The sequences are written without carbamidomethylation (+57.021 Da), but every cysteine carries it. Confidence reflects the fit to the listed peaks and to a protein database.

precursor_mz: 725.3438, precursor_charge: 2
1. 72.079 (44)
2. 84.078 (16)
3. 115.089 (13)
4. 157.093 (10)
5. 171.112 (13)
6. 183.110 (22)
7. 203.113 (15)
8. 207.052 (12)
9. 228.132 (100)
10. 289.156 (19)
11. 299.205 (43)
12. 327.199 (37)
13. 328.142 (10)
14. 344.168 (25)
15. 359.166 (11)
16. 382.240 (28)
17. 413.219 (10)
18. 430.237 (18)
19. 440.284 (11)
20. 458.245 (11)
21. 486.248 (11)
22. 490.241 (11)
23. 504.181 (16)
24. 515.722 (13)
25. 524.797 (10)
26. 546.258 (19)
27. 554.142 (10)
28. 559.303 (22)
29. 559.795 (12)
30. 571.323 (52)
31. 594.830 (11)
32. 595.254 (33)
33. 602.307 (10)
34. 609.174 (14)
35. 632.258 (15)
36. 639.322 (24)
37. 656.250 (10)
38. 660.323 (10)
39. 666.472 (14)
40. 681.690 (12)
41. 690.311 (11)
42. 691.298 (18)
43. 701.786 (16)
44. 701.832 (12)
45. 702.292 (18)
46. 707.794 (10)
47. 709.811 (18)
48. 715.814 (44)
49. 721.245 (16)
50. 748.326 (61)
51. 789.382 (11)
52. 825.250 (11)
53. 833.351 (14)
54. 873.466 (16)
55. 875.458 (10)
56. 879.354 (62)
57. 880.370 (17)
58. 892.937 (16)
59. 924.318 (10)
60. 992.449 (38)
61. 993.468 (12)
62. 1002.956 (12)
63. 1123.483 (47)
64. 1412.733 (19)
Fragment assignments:
V immonium: 72.079
b2: 157.093
b3: 228.132
y2: 289.156
a4: 299.205
b4: 327.199
b5: 458.245
y5: 546.258
b6: 571.323
y7: 748.326
b8: 789.382
y8: 879.354
y9: 992.449
y10: 1123.483
Peptide matches: {"VGAVMLMSDGAENR": "confident, 99%"}
Mods: none
Precursor error: -1.5 ppm
Measured neutral mass: 1448.673 Da
Order not shown by the fragments: V1-G2, G10-E12, N13-R14

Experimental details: In terms of species, the sample is from Morus alba. Experimental condition: material: suspension culture cells; extract: total protein, phenol extraction, tryptic digest. Proteins were digested with trypsin. MS instrument: 6550 iFunnel Q-TOF LC/MS | fragmentation: CID.